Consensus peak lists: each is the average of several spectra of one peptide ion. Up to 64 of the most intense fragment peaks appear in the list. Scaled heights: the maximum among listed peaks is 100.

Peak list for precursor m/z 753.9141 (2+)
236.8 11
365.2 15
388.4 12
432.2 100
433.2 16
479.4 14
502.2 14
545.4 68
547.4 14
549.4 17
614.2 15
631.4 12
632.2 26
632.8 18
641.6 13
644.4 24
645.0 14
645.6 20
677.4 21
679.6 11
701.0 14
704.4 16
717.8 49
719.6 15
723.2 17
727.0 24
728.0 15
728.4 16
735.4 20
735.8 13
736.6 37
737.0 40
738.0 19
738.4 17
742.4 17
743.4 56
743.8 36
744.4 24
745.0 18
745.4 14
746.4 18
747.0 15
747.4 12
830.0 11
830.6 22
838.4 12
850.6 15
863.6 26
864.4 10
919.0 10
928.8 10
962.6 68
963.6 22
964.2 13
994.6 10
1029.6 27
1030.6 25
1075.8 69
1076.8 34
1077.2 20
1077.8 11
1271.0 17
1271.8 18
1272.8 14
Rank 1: VHGALAQSVVLPC(cam)R
Assignment confidence: 99%
Other possibilities: -
PTMs: carbamidomethylation on C13
Elemental formula: C65H111N21O18S
Monoisotopic mass: 1505.8137 Da
Residues the ladder does not order: H2-A4, P12-R14
Fragment ions: 365.2 b(4) | 432.2 y(3) | 433.2 y(3) isotope | 545.4 y(4) | 549.4 b(6) | 644.4 y(5) | 677.4 b(7) | 704.4 y(13)²⁺ | 743.4 y(6) | 746.4 b(8)-H2O | 830.6 y(7) | 863.6 b(9) | 864.4 b(9) isotope | 962.6 b(10) | 963.6 b(10) isotope | 1029.6 y(9) | 1075.8 b(11) | 1076.8 b(11) isotope

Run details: Origin (species): Danio rerio. The experiment used CID for fragmentation. The fragment scans are low resolution (about ±0.5 m/z).